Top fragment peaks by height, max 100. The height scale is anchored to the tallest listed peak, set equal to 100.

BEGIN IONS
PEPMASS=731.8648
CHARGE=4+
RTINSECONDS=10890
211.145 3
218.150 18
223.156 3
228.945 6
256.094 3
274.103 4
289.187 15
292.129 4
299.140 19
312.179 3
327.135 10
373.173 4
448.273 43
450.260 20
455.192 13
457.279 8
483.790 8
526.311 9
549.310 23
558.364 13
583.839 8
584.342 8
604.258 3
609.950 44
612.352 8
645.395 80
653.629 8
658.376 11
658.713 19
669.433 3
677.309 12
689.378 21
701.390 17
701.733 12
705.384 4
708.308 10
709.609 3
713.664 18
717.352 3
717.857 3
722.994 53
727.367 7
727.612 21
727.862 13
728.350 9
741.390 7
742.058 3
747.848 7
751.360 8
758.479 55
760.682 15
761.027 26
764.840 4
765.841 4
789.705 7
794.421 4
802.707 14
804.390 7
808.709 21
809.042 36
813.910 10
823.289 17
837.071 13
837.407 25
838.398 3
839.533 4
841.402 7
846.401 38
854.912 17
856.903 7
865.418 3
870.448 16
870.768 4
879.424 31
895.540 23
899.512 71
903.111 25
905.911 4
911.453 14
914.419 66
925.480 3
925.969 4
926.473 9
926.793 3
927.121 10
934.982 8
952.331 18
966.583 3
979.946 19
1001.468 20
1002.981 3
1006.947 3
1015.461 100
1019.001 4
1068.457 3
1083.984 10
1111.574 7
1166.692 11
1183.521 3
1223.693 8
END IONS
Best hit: M[Oxidation]REVC[Carbamidomethyl]DEVRAH[Oxidation]LLADMAHISGLVAAK [85%]
Modified residues: oxidation on M1, carbamidomethylation on C5 and oxidation on H11; Chemical formula: C122H206N38O39S3; Theoretical neutral mass: 2923.4467 Da; Precursor error: -5.7 ppm; Intensity explained: 57%; Backbone bonds with an ion: 15 of 25; Source protein: Serine hydroxymethyltransferase, mitochondrial (Shmt2, Q9CZN7)
Fragment matches:
218.150	y2
289.187	y3
448.273	y9++
483.790	y10++
549.310	y11++
558.364	y6
609.950	b15+++
645.395	y7
653.629	b16+++
677.309	b17+++
708.308	b11++
722.994	b18+++
727.367	parent-H2O++++
727.612	parent-NH3++++
727.862	parent-NH3++++ 13C
758.479	y8
760.682	b19+++
764.840	b12++
789.705	b20+++
808.709	b21+++
809.042	b21+++ 13C
846.401	b22+++
856.903	b14++
879.424	b23+++
895.540	y9
903.111	b24+++
905.911	b15-NH3++
914.419	b15++
926.473	y25+++
926.793	b25+++
927.121	b25+++ 13C
966.583	y10
979.946	b16++
1006.947	b17-NH3++
1015.461	b17++
1083.984	b18++
Looks chimeric with: YYQLGC[Carbamidomethyl]WGPGLPLYTLHR, charge 3, m/z 732.03; its peaks: y2 312.179, b2 327.135, b3 455.192, y4 526.311, y7 899.512, y11 1223.693

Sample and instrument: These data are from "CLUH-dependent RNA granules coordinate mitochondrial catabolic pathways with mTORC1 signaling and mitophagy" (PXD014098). Sample source (organism): Mus musculus. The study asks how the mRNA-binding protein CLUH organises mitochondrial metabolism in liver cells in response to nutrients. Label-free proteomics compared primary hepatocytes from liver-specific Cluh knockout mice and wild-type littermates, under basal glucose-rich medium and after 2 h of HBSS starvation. Recorded for this sample: material: primary hepatocytes; genotype: liver-specific Cluh knockout. The sample was digested using trypsin. Spectra were acquired by HCD fragmentation; the instrument was Q Exactive.